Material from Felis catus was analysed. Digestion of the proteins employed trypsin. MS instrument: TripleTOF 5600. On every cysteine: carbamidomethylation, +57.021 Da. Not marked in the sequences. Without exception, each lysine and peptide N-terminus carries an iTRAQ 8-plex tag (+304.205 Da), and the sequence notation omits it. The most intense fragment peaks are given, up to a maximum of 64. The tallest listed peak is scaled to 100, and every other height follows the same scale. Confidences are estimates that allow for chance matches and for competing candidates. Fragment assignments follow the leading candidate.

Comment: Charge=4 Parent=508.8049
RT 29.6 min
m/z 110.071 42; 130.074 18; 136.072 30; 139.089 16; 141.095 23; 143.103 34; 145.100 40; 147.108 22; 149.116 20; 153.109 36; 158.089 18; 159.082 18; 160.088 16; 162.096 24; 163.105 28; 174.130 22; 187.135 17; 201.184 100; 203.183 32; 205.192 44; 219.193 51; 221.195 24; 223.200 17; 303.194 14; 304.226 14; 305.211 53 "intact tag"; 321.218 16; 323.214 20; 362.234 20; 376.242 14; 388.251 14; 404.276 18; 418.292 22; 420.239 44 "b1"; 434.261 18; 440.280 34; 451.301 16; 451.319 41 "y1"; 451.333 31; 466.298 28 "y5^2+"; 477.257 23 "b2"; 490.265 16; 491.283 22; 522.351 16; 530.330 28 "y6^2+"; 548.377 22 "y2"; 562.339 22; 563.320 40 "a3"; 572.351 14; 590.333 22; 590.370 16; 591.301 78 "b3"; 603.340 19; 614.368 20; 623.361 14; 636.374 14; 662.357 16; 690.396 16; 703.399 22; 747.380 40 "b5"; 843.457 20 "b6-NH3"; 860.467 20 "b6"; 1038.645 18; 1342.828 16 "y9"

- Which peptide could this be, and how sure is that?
  DGNVGLIQLNRPK, 99%